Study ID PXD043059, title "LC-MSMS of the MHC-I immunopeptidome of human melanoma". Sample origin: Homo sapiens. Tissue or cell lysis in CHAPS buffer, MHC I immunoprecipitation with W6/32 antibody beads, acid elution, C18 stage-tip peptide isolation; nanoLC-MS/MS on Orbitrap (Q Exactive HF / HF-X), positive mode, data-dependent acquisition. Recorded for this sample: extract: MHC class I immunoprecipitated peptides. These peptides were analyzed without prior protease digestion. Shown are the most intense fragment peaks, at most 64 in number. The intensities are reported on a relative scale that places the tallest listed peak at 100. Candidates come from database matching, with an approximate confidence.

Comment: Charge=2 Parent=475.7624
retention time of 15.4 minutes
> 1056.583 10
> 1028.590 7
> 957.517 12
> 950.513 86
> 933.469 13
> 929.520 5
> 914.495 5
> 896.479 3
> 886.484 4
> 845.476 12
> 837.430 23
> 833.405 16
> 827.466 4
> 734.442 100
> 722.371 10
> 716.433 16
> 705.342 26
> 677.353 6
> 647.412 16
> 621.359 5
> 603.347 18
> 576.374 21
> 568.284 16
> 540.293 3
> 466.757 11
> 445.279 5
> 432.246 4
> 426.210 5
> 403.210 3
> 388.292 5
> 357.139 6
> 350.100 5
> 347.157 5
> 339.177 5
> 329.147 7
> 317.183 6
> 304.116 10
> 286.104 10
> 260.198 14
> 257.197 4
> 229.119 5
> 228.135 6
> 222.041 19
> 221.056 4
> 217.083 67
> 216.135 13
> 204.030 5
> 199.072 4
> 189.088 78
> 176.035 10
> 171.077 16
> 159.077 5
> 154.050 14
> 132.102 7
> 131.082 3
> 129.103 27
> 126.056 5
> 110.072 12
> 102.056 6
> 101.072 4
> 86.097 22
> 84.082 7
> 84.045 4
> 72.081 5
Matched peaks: 132.102 [y1+ +I]; 260.198 [y2+ +K]; 388.292 [y3+ +K]; 576.374 [y5+ +TS]; 647.412 [y6+ +A]; 734.442 [y7+ +S]; 432.246 [y8++ +E]; 217.083 [b2+ +SE]; 304.116 [b3+ +S]; 716.433 [y7-H2O+]; 845.476 [y8-H2O+]; 199.072 [b2-H2O+]; 286.104 [b3-H2O+]; 357.139 [b4-H2O+]; 189.088 [a2+]; 466.757 [p-H2O++]; 950.513 [p+]; 131.082 [int(SA-CO)]; 159.077 [int(SA)]; 216.135 [int(SK)]; 257.197 [int(KK)]; 317.183 [int(TSK)]; 347.157 [int(SATS)]; 445.279 [int(TSKK)]; 84.045 [Imm-E-H2O]; 84.082 [Imm-K-NH3]; 86.097 [Imm-L/I]; 102.056 [Imm-E]
Match: SESATSKKI [99%]
Modifications: none
Share of listed intensity explained: 61%
Backbone bonds with an ion: 7 of 8
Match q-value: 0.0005
Species: Homo sapiens
Measured neutral mass: 949.510 Da
Residues the ladder does not order: T5-S6